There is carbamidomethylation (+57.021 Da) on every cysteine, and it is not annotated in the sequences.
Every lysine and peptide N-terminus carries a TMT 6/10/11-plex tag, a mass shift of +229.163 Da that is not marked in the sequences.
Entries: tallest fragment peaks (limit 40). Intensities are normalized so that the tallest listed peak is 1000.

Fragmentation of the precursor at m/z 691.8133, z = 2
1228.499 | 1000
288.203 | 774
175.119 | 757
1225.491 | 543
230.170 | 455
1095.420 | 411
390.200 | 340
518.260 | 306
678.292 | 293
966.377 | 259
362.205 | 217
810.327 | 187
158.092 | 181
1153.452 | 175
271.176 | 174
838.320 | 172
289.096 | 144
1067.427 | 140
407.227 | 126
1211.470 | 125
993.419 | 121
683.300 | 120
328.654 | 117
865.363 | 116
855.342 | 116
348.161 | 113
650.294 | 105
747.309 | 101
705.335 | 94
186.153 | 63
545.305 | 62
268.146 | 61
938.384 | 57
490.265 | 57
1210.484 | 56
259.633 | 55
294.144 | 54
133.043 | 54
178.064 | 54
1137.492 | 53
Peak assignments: y1 +R at 175.119, y2 +L at 288.203, y4 +QE at 545.305, y5 +C at 705.335, y6 +C at 865.363, y7 +Q at 993.419, b1 +C at 390.200, b2 +Q at 518.260, b3 +C at 678.292, b4 +C at 838.320, b5 +Q at 966.377, b6 +E at 1095.420, y1-NH3 at 158.092, y2-NH3 at 271.176, a1 at 362.205, a2 at 490.265, a3 at 650.294, a4 at 810.327, a5 at 938.384, a6 at 1067.427, parent-NH3++ at 683.300, internal QC at 289.096, imm. C(cam) at 133.043, cleaved tag at 230.170
Peptide call: CQCCQELR [99%]
Molecular formula: C50[13C]4H92N17[15N]O18S3
Calculated mass: 1381.6104 Da
Precursor error: +1.2 ppm
Share of listed intensity explained: 67%
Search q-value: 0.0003
From protein: Mucin-5AC (MUC5AC, P98088)
Location: 5579-5586
Species: Homo sapiens
Stretches of unproven order: none

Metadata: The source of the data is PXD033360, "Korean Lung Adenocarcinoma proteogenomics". Biological source: Homo sapiens. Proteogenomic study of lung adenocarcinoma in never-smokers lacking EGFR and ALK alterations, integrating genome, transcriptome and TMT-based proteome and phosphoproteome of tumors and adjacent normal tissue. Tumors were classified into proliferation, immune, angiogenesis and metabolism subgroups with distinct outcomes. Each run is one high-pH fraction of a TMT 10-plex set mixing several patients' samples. Experimental condition: material: lung tissue; clinical group: never-smoker lung adenocarcinoma without EGFR or ALK alteration; extract: tryptic peptides, high-pH reversed-phase fraction, global proteome; fraction: 12. The protease here was trypsin. MS2 spectra: HCD, acquired on Q Exactive.